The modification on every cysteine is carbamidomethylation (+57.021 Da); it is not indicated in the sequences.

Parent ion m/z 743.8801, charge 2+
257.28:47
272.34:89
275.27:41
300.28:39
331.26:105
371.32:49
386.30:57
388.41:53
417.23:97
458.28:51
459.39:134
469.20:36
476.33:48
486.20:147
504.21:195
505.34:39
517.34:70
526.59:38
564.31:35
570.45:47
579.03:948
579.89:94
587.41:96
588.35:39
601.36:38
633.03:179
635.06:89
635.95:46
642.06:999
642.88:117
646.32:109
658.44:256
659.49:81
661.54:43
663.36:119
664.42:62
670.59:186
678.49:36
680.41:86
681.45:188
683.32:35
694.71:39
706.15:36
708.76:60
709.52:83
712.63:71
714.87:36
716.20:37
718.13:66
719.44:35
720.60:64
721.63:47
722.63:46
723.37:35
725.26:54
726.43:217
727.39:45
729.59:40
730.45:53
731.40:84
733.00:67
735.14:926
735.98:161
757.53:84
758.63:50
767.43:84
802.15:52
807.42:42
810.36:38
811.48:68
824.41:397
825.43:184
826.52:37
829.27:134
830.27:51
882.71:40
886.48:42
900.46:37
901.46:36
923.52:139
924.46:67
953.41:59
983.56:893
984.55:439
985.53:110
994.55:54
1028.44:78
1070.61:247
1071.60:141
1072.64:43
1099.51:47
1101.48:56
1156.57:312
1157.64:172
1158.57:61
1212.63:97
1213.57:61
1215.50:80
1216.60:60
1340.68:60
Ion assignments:
275.27  y2 +QK
388.41  y3 +I
459.39  y4 +A
587.41  y5 +Q
658.44  y6 +A
757.53  y7 +V
886.48  y8 +E
983.56  y9 +P
1070.61  y10 +S
642.06  y12^2 +PD
670.59  y13^2 +G
417.23  b4
504.21  b5 +S
601.36  b6 +P
730.45  b7 +E
829.27  b8 +V
900.46  b9 +A
1028.44  b10 +Q
1099.51  b11 +A
1212.63  b12 +I
1340.68  b13 +Q
371.32  y3-17
633.03  y12-18^2
486.20  b5-18
811.48  b8-18
476.33  a5
735.14  p-18^2
505.34  b5+i
588.35  y5+i
659.49  y6+i
758.63  y7+i
830.27  b8+i
984.55  y9+i
1071.60  y10+i
1213.57  b12+i
Peptide call: FGPDSPEVAQAIQK
Confidence: 99%
Modified residues: none
Calculated mass: 1485.7464 Da
Precursor mass error: -0.5 ppm
Cleavages seen: 12 of 13
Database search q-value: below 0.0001
Precursor neutral mass: 1485.746 Da
Order not shown by the fragments: P3-D4

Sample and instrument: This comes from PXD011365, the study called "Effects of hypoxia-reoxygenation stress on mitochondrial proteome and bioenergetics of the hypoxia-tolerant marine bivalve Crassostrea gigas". Species: Magallana gigas. The sample: material: gill mitochondria; extract: phosphoprotein-enriched mitochondrial proteins. Proteins were cut into peptides with trypsin. Fragment m/z values are accurate only to about 0.5.